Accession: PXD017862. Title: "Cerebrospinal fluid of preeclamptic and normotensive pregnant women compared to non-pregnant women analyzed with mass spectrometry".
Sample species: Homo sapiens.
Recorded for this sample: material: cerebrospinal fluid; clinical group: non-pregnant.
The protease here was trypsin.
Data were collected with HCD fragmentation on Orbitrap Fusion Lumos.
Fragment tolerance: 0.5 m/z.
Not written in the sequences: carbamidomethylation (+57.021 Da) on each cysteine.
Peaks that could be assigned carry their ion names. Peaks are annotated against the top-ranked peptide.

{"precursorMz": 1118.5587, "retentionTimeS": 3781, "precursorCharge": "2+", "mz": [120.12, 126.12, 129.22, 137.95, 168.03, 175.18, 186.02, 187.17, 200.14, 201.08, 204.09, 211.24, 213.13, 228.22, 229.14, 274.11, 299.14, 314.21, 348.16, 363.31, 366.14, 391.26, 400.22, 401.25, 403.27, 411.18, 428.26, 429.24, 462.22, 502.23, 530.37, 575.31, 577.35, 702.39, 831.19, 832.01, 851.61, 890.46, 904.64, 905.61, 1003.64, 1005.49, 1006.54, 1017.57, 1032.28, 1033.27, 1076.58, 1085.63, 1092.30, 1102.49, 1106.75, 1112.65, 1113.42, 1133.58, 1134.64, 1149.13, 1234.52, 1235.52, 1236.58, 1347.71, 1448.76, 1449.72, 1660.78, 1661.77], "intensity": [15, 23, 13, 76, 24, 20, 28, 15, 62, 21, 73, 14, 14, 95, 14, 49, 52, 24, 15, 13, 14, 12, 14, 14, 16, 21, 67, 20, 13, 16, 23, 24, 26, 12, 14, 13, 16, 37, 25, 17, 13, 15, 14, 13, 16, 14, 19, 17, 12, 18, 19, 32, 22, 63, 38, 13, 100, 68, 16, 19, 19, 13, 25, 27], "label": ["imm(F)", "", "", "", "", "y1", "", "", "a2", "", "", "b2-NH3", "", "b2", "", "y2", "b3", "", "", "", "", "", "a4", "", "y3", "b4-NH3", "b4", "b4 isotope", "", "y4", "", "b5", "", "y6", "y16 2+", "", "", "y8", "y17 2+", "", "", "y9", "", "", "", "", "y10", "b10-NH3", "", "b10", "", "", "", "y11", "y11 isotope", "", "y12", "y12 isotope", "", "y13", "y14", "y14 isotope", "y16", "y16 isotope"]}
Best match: NLAQ(deam)FPDTITGADTSSLVEVR as its M+1 isotope, fairly high
Modifications: deamidation on Q4
Theoretical neutral mass: 2234.1067 Da
Cleavages seen: 16 of 20
Protein: Ephrin type-A receptor 4 (EPHA4, P54764)
Taxon: Homo sapiens
Neutral mass: 2235.103 Da (M+1 peak)
Residues the ladder does not order: N1-L2, P6-D7, T14-S15, S16-L17